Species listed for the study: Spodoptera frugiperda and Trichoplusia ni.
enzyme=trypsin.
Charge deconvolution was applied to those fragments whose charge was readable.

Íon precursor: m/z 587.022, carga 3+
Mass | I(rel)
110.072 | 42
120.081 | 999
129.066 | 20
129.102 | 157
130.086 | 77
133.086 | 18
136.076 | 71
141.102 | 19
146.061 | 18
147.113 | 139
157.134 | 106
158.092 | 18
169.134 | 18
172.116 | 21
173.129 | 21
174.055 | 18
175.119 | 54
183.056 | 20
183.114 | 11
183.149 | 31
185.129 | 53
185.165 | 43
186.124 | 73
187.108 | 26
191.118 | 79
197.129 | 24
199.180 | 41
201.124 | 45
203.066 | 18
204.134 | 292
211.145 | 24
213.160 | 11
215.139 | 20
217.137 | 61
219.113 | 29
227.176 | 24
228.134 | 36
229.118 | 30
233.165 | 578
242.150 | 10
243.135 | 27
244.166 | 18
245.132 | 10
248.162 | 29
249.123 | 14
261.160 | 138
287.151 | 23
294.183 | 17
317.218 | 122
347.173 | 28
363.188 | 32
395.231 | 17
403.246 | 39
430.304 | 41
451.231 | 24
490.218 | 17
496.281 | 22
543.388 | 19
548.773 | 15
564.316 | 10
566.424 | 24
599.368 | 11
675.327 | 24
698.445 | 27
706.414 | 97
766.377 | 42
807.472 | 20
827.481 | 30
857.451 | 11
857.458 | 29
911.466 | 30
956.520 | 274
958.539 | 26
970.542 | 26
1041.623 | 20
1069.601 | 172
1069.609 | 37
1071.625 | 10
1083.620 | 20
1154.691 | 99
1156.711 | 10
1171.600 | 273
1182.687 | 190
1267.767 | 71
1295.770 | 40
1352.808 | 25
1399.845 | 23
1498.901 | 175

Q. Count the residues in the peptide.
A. Peptide length = 15 residues.

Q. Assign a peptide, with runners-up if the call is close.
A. FIVFRPVVEEILIGK (99%)

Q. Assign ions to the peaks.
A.
120.081 Imm-F
129.102 y1-H2O
130.086 y1-NH3
147.113 y1
169.134 PV-CO internal
185.165 IV-CO internal
186.124 y2-H2O
187.108 y2-NH3
197.129 PV internal
199.180 IL-CO internal
201.124 VE-CO internal
204.134 y2
213.160 IV internal
215.139 EI-CO internal
227.176 IL internal
229.118 VE internal
233.165 a2
243.135 EI internal
261.160 b2
317.218 y3
403.246 VFR internal
430.304 y4
543.388 y5
1399.845 y12
1498.901 y13

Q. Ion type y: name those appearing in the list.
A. y1, y2, y3, y4, y5, y12 and y13.

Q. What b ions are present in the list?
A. b2.

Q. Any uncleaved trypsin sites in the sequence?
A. There are none.